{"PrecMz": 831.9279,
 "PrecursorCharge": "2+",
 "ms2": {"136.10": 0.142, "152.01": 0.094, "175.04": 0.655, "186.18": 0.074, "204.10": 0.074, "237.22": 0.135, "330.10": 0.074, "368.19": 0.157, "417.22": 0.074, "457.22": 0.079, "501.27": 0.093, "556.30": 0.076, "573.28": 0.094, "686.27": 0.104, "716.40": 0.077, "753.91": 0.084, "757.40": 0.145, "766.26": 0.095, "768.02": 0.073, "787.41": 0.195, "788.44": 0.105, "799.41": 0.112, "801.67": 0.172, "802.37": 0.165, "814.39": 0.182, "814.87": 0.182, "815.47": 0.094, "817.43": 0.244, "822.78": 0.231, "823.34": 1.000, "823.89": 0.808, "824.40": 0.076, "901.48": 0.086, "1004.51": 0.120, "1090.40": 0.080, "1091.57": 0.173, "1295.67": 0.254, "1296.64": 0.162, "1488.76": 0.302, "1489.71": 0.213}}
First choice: GGPRGFSCGSAIVGGGKR
P(correct): 0.99
Competing matches: none in contention
Mods: none
Elemental formula: C69H115N25O21S
Precursor error: -0.5 ppm
Intensity explained: 65%
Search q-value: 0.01
Protein: Keratin, type II cytoskeletal 4 (KRT4, P19013)
Position in protein: 10-27
Residues the ladder does not order: G1-R4, G5-F6, G9-S10, V13-G14, G15-K17
Ions assigned: 175.04 y1, 368.19 b4, 417.22 y4, 457.22 y5-NH3, 556.30 y6-NH3, 573.28 y6, 686.27 y7, 757.40 y8, 802.37 b9-NH3, 823.34 parent-H2O^2+, 823.89 parent-NH3^2+, 901.48 y10, 1004.51 y11, 1090.40 b12, 1091.57 y12, 1295.67 y14, 1296.64 y14 iso1, 1488.76 b17, 1489.71 b17 iso1

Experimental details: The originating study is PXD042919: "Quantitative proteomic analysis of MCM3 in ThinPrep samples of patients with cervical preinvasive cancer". Derived from Homo sapiens. Sample details: material: cervical cytology cells (ThinPrep liquid-based sample); method: Orbitrap Fusion Lumos, DDA. The sample was digested using trypsin. Fragment m/z values are accurate only to about 0.5.